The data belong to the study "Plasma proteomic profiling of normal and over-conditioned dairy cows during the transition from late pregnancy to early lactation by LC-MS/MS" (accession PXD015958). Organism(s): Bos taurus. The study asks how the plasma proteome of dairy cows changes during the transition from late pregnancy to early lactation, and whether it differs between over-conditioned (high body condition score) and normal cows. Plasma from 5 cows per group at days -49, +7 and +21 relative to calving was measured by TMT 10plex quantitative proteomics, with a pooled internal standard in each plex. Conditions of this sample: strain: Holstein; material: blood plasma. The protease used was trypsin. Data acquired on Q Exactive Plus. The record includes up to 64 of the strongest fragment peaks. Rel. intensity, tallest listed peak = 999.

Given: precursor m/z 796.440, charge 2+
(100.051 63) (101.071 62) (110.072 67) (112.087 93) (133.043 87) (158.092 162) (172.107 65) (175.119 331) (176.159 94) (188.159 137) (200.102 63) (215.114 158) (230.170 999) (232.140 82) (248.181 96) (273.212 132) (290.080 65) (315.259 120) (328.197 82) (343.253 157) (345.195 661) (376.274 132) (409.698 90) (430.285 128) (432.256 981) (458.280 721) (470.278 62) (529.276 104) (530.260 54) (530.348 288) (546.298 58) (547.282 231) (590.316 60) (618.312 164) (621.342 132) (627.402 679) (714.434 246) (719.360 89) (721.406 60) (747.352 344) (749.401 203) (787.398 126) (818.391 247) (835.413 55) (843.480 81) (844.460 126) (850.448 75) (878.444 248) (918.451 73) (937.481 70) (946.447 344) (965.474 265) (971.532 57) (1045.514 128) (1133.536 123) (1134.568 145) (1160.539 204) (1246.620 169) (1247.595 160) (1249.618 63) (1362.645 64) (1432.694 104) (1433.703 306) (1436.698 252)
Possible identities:
1) [TMT6plex]-LDYQESPPGK[TMT6plex] - 0.99
Formula: C66[13C]8H116N14[15N]2O22
Intensity explained: 40%
Cleavages seen: 8 of 9
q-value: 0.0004
Protein match: Inter-alpha-trypsin inhibitor heavy chain H4 (ITIH4, Q3T052)
Position in protein: 898-907
Protein's organism: Bos taurus
Neutral mass: 1590.865 Da
Matched peaks: 101.07 is Q immonium | 230.17 is intact tag | 315.26 is a1 | 343.25 is b1 | 376.27 is y1 | 430.29 is a2 | 458.28 is b2 | 530.35 is y3 | 621.34 is b3 | 627.40 is y4 | 714.43 is y5 | 721.41 is a4 | 749.40 is b4 | 843.48 is y6 | 850.45 is a5 | 878.44 is b5 | 937.48 is a6 | 965.47 is b6 | 971.53 is y7 | 1249.62 is y9
Probable co-eluting peptide: [TMT6plex]-DIC[Carbamidomethyl]EAQVNSLGR, 2+, precursor 795.91. Ions: 175.12 is y1 | 232.14 is y2 | 432.26 is y4 | 546.30 is y5 | 618.31 is b3 | 747.35 is b4 | 818.39 is b5 | 844.46 is y8 | 946.45 is b6 | 1045.51 is b7 | 1133.54 is y10 | 1246.62 is y11